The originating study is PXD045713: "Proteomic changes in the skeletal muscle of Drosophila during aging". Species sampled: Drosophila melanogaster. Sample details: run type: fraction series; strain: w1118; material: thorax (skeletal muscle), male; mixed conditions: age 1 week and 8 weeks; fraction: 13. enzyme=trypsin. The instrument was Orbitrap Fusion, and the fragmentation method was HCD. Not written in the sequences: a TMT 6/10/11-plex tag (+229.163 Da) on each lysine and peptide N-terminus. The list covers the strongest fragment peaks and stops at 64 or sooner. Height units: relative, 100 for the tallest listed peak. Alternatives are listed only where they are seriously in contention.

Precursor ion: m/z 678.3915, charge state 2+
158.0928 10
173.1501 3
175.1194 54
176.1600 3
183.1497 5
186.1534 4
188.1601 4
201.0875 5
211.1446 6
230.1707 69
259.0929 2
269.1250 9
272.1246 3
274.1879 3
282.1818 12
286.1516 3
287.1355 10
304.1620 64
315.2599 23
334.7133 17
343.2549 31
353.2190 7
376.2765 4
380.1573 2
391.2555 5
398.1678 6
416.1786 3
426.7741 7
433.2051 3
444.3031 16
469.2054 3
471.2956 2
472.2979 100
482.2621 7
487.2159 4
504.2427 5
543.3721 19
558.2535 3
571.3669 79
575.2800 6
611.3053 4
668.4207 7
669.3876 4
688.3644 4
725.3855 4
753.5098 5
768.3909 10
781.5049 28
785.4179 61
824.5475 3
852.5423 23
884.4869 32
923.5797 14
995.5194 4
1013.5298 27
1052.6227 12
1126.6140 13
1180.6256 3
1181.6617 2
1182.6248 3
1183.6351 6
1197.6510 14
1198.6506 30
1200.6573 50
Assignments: 158.09 is y1-NH3, 175.12 is y1, 183.15 is internal PL-CO, 201.09 is internal AE, 211.14 is internal PL, 230.17 is intact tag, 259.09 is internal EE, 272.12 is internal AAE, 282.18 is internal PLA, 286.15 is y2-H2O, 287.14 is y2-NH3, 304.16 is y2, 315.26 is a1, 343.25 is b1, 353.22 is internal PLAA, 416.18 is y3-NH3, 433.21 is y3, 444.30 is a2, 472.30 is b2, 482.26 is internal PLAAE, 487.22 is y4-NH3, 504.24 is y4, 543.37 is a3, 558.25 is y5-NH3, 571.37 is b3, 575.28 is y5, 611.31 is internal PLAAEE, 668.42 is b4, 669.39 is precursor-H2O++, 688.36 is y6, 753.51 is a5, 768.39 is y7-NH3, 781.50 is b5, 785.42 is y7, 824.55 is a6, 852.54 is b6, 884.49 is y8, 923.58 is b7, 995.52 is y9-H2O, 1013.53 is y9, 1052.62 is b8, 1181.66 is b9
Leading candidate: LEVPLAAEER
Estimated probability: 99%
Modifications: only the fixed ones
Chemical formula: C57[13C]4H103N14[15N]O19
Monoisotopic mass: 1354.7659 Da
Precursor error: +1.9 ppm
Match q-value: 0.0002
Neutral mass: 1354.768 Da